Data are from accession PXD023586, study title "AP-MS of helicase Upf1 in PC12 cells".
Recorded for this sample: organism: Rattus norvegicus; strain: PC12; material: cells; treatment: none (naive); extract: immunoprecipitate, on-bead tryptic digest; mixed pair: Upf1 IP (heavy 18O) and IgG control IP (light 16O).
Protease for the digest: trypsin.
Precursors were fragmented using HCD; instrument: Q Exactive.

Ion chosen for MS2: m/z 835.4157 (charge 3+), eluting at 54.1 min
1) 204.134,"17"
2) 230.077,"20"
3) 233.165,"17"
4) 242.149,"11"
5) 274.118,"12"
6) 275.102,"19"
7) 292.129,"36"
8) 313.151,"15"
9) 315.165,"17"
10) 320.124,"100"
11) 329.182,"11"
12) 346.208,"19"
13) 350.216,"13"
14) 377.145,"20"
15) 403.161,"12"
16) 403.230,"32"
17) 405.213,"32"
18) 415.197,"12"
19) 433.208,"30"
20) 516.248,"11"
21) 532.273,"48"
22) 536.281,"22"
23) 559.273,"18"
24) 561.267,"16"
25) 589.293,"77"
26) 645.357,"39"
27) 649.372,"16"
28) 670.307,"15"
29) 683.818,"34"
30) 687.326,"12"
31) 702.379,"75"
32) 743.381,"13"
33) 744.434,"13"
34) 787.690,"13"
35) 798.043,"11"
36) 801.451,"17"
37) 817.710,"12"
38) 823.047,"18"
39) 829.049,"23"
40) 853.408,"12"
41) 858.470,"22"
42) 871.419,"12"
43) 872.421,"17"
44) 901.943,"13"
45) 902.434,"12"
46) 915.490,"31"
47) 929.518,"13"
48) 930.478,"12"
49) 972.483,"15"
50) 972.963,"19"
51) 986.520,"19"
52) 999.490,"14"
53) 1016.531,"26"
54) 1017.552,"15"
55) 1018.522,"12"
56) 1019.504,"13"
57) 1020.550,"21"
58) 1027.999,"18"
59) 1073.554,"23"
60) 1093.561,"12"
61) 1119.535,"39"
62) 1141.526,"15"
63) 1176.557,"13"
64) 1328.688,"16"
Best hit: N[Deamidated]GFIQSLKDDPSQSNNLLGEAQK [90%]
Calculated mass: 2503.2191 Da
Error: +2.5 ppm
Share of listed intensity explained: 36%
Cleavages seen: 10 of 22
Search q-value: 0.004
Observed mass: 2503.225 Da
Residues whose order the peaks leave open: N1-F3, S6-L7, K8-D10, P11-Q13, N15-L17, G19-E20, A21-K23
Assigned peaks:
1) 204.134,"17" (n/a)
2) 230.077,"20" (n/a)
3) 233.165,"17" (n/a)
4) 242.149,"11" (n/a)
5) 274.118,"12" (n/a)
6) 275.102,"19" (n/a)
7) 292.129,"36" (a3)
8) 313.151,"15" (PSQ internal)
9) 315.165,"17" (n/a)
10) 320.124,"100" (b3)
11) 329.182,"11" (y3-NH3)
12) 346.208,"19" (y3)
13) 350.216,"13" (n/a)
14) 377.145,"20" (n/a)
15) 403.161,"12" (n/a)
16) 403.230,"32" (n/a)
17) 405.213,"32" (a4)
18) 415.197,"12" (b4-H2O)
19) 433.208,"30" (b4)
20) 516.248,"11" (n/a)
21) 532.273,"48" (y5)
22) 536.281,"22" (n/a)
23) 559.273,"18" (n/a)
24) 561.267,"16" (b5)
25) 589.293,"77" (n/a)
26) 645.357,"39" (y6)
27) 649.372,"16" (n/a)
28) 670.307,"15" (n/a)
29) 683.818,"34" (n/a)
30) 687.326,"12" (n/a)
31) 702.379,"75" (n/a)
32) 743.381,"13" (b7-H2O)
33) 744.434,"13" (n/a)
34) 787.690,"13" (n/a)
35) 798.043,"11" (n/a)
36) 801.451,"17" (n/a)
37) 817.710,"12" (n/a)
38) 823.047,"18" (n/a)
39) 829.049,"23" (n/a)
40) 853.408,"12" (n/a)
41) 858.470,"22" (n/a)
42) 871.419,"12" (n/a)
43) 872.421,"17" (y16²⁺)
44) 901.943,"13" (n/a)
45) 902.434,"12" (n/a)
46) 915.490,"31" (n/a)
47) 929.518,"13" (n/a)
48) 930.478,"12" (n/a)
49) 972.483,"15" (y18²⁺)
50) 972.963,"19" (n/a)
51) 986.520,"19" (y9)
52) 999.490,"14" (n/a)
53) 1016.531,"26" (n/a)
54) 1017.552,"15" (n/a)
55) 1018.522,"12" (n/a)
56) 1019.504,"13" (n/a)
57) 1020.550,"21" (n/a)
58) 1027.999,"18" (y19-NH3²⁺)
59) 1073.554,"23" (y10)
60) 1093.561,"12" (n/a)
61) 1119.535,"39" (b10)
62) 1141.526,"15" (n/a)
63) 1176.557,"13" (n/a)
64) 1328.688,"16" (n/a)